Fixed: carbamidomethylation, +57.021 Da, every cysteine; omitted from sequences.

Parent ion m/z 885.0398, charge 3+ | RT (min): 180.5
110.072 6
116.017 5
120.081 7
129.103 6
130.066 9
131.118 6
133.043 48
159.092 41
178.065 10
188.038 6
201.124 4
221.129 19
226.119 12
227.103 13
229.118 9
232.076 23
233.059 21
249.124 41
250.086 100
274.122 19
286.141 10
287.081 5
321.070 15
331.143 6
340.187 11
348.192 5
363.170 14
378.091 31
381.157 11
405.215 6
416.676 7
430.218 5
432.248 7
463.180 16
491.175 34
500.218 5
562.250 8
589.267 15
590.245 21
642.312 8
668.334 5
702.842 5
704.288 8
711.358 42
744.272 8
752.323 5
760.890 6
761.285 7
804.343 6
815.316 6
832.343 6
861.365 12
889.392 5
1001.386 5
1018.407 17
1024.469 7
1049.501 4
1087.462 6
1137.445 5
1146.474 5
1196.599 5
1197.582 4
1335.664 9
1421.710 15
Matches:
1. CCGLVNGAADWGNNFQHYPELCA (prob. 0.99)
Modified residues: only the fixed ones
Calculated monoisotopic mass: 2652.0944 Da
Protein: Tetraspanin-8 (TSPAN8, P19075)
Residues: 151-173
Order not fixed by the main ion series: G7-A8, A9-D10, W11-Q16, P19-E20, C22-A23
Ion assignments:
110.072 6 imm(H)
116.017 5 none
120.081 7 imm(F)
129.103 6 none
130.066 9 none
131.118 6 none
133.043 48 a1
159.092 41 imm(W)
178.065 10 none
188.038 6 none
201.124 4 none
221.129 19 none
226.119 12 none
227.103 13 int(PE)
229.118 9 none
232.076 23 y2-18
233.059 21 none
249.124 41 none
250.086 100 y2
274.122 19 int(LC)
286.141 10 none
287.081 5 none
321.070 15 b2
331.143 6 int(CGL)
340.187 11 int(PEL)
348.192 5 none
363.170 14 y3
378.091 31 b3
381.157 11 none
405.215 6 none
416.676 7 none
430.218 5 none
432.248 7 none
463.180 16 a4
491.175 34 b4
500.218 5 y8-18^2
562.250 8 a5
589.267 15 y5
590.245 21 b5
642.312 8 none
668.334 5 none
702.842 5 none
704.288 8 b6
711.358 42 none
744.272 8 none
752.323 5 y6
760.890 6 none
761.285 7 none
804.343 6 none
815.316 6 b8-17
832.343 6 b8
861.365 12 none
889.392 5 y7
1001.386 5 b10-17
1018.407 17 b10
1024.469 7 none
1049.501 4 none
1087.462 6 none
1137.445 5 none
1146.474 5 none
1196.599 5 none
1197.582 4 none
1335.664 9 none
1421.710 15 none

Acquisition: The sample was sourced from Homo sapiens. Sample conditions: material: colorectal tissue, microdissected cells (FFPE); clinical group: adenoma. Ion dissociation was performed by HCD.